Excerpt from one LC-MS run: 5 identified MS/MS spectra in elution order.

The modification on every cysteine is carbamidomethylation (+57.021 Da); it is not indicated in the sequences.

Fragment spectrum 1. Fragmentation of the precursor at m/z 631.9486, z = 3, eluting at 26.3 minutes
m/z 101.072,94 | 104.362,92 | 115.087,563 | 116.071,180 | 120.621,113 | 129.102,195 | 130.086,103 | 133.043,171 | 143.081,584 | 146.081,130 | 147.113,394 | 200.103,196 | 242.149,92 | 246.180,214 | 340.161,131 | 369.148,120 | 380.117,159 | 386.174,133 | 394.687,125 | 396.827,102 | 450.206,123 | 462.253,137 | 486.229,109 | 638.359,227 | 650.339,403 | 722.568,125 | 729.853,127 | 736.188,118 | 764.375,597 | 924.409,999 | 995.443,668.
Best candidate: AAGSAQGNNQACNSTSEVK, 0.99
Taxon: Homo sapiens
Measured neutral mass: 1892.824 Da
Explained peaks: 101.072 = immonium Q, 115.087 = a(2), 129.102 = y(1)-H2O, 130.086 = y(1)-NH3, 133.043 = immonium C(cam), 143.081 = b(2), 147.113 = y(1), 200.103 = b(3), 246.180 = y(2), 340.161 = b(5)-H2O, 462.253 = y(4), 486.229 = b(6), 650.339 = y(6), 764.375 = y(7), 924.409 = y(8), 995.443 = y(9)

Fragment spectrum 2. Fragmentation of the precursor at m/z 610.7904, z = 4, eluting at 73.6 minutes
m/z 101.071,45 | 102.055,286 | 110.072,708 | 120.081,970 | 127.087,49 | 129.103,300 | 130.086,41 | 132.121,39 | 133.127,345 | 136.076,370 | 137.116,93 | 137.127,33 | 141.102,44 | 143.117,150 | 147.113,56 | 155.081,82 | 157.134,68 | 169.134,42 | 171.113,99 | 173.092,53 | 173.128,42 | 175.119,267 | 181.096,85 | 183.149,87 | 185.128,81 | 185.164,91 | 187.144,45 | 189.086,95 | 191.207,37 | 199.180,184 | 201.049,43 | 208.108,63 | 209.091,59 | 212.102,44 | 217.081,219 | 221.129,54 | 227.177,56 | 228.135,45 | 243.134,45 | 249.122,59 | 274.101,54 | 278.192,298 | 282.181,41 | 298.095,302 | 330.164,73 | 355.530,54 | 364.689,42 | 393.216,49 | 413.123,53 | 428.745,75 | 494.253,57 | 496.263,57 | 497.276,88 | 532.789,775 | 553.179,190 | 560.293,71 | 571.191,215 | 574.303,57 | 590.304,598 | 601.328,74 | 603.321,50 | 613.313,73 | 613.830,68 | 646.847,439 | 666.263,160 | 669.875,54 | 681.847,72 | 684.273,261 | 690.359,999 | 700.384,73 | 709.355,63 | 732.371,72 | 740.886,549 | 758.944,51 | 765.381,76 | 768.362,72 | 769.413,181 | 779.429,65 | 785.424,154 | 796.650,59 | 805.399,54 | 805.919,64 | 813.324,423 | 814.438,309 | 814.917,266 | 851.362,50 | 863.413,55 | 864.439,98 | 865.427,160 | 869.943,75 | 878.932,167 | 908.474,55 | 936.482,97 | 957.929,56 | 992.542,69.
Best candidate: CHDGTIEFTSIDAHNGVAPSRR, 0.99
Taxon: Homo sapiens
Measured neutral mass: 2439.132 Da
Explained peaks: 102.055 = immonium E, 110.072 = immonium H, 120.081 = immonium F, 143.117 = internal-VA-CO, 171.113 = internal-VA, 175.119 = y(1), 189.086 = internal-TS, 221.129 = internal-FT-CO, 228.135 = internal-GVA, 243.134 = internal-IE, 249.122 = internal-FT, 274.101 = internal-DGT, 298.095 = b(2), 355.530 = y(10)^3, 413.123 = b(3), 428.745 = y(8)^2, 494.253 = y(14)^3, 497.276 = y(9)^2, 532.789 = y(10)^2, 553.179 = b(5)-H2O, 571.191 = b(5), 590.304 = y(11)^2, 646.847 = y(12)^2, 666.263 = b(6)-H2O, 681.847 = y(13)-NH3^2, 684.273 = b(6), 690.359 = y(13)^2, 732.371 = y(14)-NH3^2, 740.886 = y(14)^2, 805.399 = y(15)-H2O^2, 805.919 = y(15)-NH3^2, 813.324 = b(7), 869.943 = y(16)-H2O^2, 878.932 = y(16)^2

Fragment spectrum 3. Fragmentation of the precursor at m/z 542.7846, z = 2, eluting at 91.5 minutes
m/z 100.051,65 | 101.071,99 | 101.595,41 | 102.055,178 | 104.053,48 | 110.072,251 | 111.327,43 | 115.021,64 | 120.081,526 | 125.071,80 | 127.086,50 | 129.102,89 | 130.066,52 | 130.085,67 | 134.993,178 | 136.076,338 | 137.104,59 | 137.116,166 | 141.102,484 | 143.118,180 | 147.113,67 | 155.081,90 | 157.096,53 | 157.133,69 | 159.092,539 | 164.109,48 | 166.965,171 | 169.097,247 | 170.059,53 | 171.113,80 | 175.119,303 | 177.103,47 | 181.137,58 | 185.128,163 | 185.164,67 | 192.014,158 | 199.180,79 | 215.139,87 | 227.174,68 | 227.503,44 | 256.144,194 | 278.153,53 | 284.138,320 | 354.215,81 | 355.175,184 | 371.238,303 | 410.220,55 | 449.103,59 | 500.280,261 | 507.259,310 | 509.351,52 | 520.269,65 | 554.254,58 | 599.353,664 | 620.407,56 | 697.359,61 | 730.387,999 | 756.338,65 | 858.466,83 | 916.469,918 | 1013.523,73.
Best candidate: APWMVEPVR, 0.99
Taxon: Homo sapiens
Measured neutral mass: 1083.555 Da
Explained peaks: 102.055 = immonium E, 104.053 = immonium M, 141.102 = a(2), 159.092 = immonium W, 169.097 = b(2), 175.119 = y(1), 256.144 = internal-PW-CO, 284.138 = internal-PW, 354.215 = y(3)-NH3, 355.175 = b(3), 371.238 = y(3), 500.280 = y(4), 507.259 = y(8)^2, 599.353 = y(5), 730.387 = y(6), 916.469 = y(7), 1013.523 = y(8)

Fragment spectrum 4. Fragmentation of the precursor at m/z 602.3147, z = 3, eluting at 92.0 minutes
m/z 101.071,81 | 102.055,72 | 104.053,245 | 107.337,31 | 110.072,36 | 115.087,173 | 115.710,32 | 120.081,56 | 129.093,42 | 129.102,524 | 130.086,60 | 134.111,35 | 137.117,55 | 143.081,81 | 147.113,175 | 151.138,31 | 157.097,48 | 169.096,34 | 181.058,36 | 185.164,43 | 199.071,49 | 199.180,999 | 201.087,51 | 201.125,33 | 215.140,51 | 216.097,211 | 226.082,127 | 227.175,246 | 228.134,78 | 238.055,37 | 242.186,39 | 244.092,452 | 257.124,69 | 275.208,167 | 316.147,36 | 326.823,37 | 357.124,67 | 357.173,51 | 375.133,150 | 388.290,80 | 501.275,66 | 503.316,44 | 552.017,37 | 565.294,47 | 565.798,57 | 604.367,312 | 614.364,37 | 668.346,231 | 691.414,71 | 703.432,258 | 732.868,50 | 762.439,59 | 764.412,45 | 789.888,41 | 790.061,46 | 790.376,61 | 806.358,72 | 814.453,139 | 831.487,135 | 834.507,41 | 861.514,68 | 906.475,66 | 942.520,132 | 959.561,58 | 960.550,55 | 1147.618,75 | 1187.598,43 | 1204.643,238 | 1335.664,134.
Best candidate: LINEMGGMQQVTDLKK, 0.99
Taxon: Homo sapiens
Measured neutral mass: 1803.922 Da
Explained peaks: 101.071 = immonium Q, 102.055 = immonium E, 104.053 = immonium M, 129.102 = y(1)-H2O, 130.086 = y(1)-NH3, 147.113 = y(1), 199.180 = a(2), 201.125 = internal-VT, 216.097 = internal-NE-CO, 226.082 = internal-NE-H2O, 227.175 = b(2), 228.134 = internal-IN, 242.186 = internal-LK, 244.092 = internal-NE, 257.124 = internal-QQ, 275.208 = y(2), 357.124 = internal-NEM-H2O, 375.133 = internal-NEM, 388.290 = y(3), 503.316 = y(4), 565.294 = y(10)-H2O^2, 565.798 = y(10)-NH3^2, 604.367 = y(5), 668.346 = y(12)^2, 703.432 = y(6), 732.868 = y(13)^2, 789.888 = y(14)^2, 814.453 = y(7)-NH3, 831.487 = y(7), 942.520 = y(8)-NH3, 959.561 = y(8), 1147.618 = y(10), 1187.598 = y(11)-NH3, 1204.643 = y(11), 1335.664 = y(12)

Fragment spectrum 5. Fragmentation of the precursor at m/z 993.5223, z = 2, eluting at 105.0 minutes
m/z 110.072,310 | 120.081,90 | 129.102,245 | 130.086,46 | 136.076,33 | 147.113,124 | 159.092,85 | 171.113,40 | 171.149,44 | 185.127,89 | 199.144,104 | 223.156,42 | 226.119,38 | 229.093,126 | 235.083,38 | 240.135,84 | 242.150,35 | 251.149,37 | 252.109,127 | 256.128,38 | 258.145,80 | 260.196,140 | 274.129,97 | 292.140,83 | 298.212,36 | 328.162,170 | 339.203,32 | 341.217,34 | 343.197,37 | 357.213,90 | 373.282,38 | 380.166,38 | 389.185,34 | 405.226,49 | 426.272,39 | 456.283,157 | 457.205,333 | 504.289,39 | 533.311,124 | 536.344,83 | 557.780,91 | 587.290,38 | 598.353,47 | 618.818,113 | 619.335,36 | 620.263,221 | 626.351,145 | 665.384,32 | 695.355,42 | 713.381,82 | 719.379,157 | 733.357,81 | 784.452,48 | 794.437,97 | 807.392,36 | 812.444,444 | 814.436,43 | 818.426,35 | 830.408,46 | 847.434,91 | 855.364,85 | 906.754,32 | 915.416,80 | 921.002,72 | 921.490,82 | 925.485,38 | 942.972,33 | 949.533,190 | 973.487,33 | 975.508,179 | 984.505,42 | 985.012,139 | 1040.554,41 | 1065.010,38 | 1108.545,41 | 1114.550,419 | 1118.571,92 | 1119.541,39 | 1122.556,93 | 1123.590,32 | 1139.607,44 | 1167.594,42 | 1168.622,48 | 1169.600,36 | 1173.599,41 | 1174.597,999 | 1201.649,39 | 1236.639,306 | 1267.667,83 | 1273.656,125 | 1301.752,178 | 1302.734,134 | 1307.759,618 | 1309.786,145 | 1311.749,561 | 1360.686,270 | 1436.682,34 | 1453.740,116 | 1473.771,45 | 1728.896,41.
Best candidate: KEGPTLSVPMVQGECLLK, 0.99
Taxon: Homo sapiens
Measured neutral mass: 1985.030 Da
Explained peaks: 129.102 = y(1)-H2O, 130.086 = y(1)-NH3, 147.113 = y(1), 240.135 = b(2)-H2O, 256.128 = internal-GPT, 258.145 = b(2), 260.196 = y(2), 373.282 = y(3), 533.311 = y(4), 598.353 = a(6), 626.351 = b(6), 713.381 = b(7), 719.379 = y(6), 784.452 = a(8), 794.437 = b(8)-H2O, 807.392 = b(15)^2, 812.444 = b(8), 830.408 = y(7)-NH3, 847.434 = y(7), 984.505 = parent-H2O^2, 985.012 = parent-NH3^2, 1040.554 = b(10), 1139.607 = b(11), 1174.597 = y(10), 1267.667 = b(12), 1273.656 = y(11), 1360.686 = y(12), 1436.682 = b(14)-NH3, 1453.740 = b(14), 1473.771 = y(13), 1728.896 = y(16)

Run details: In terms of species, the sample is from Homo sapiens. Experimental condition: material: cultured cells; method: SILAC triplex (light, medium, heavy), Q Exactive HCD DDA; mixed cell types: embryonic stem cells, embryonic stem cell-derived MSC, bone marrow-derived MSC; extract: nuclear protein fraction; fraction: 6. Digested with trypsin. Fragmentation = HCD.